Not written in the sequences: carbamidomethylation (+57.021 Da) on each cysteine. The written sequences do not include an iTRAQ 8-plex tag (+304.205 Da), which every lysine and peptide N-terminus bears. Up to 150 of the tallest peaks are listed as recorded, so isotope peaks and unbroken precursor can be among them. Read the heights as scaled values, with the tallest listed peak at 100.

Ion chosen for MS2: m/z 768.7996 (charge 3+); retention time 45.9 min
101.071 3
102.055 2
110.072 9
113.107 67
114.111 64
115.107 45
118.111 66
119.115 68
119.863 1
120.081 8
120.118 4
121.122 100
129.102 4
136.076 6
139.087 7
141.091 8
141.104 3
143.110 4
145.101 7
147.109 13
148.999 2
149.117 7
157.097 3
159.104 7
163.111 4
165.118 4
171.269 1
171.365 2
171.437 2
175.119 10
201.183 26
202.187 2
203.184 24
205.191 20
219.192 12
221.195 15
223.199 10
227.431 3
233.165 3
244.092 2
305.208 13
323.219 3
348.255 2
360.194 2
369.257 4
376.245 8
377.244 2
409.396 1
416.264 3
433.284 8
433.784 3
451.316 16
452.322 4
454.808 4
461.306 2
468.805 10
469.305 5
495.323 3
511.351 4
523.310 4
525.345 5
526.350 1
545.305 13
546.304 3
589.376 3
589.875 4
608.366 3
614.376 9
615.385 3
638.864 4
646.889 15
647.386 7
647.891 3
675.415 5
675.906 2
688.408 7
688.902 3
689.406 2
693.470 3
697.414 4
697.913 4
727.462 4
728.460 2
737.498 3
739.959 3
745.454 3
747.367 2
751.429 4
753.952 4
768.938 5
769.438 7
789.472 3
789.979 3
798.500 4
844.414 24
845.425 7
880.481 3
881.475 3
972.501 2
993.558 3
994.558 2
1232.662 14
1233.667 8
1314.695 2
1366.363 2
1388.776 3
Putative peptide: KQALQDTLALYK [secure, 99%]
Modifications: only the fixed ones | Elemental formula: C84[13C]21H178N25[15N]3O28 | Theoretical neutral mass: 2303.3981 Da | Share of listed intensity explained: 59% | Backbone bonds with an ion: 11 of 11 | Protein: Spectrin beta chain (SPTBN1, A0A8C2XT25)
Matched peaks:
* 101.071 = imm. Q
* 113.107 = reporter ion
* 114.111 = reporter ion
* 115.107 = reporter ion
* 118.111 = reporter ion
* 119.115 = reporter ion
* 120.118 = reporter ion
* 121.122 = reporter ion
* 136.076 = imm. Y
* 305.208 = cleaved tag
* 369.257 = b1++
* 433.284 = b2++
* 433.784 = b2++ isotope
* 451.316 = y1
* 452.322 = y1 isotope
* 468.805 = b3++
* 469.305 = b3++ isotope
* 525.345 = b4++
* 589.376 = b5++
* 589.875 = b5++ isotope
* 614.376 = y2
* 615.385 = y2 isotope
* 646.889 = b6++
* 647.386 = b6++ isotope
* 647.891 = b6++ 2nd isotope
* 688.408 = b7-H2O++
* 697.414 = b7++
* 697.913 = b7++ isotope
* 727.462 = y3
* 728.460 = y3 isotope
* 737.498 = b1
* 753.952 = b8++
* 789.472 = b9++
* 789.979 = b9++ isotope
* 798.500 = y4

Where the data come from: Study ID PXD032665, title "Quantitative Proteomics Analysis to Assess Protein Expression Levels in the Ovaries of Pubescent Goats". Organism(s): Capra hircus. Sample details: strain: Anhui white goat; material: ovary; itraq mix: prepubertal and pubertal ovaries. The protease here was trypsin. Instrument = Q Exactive HF.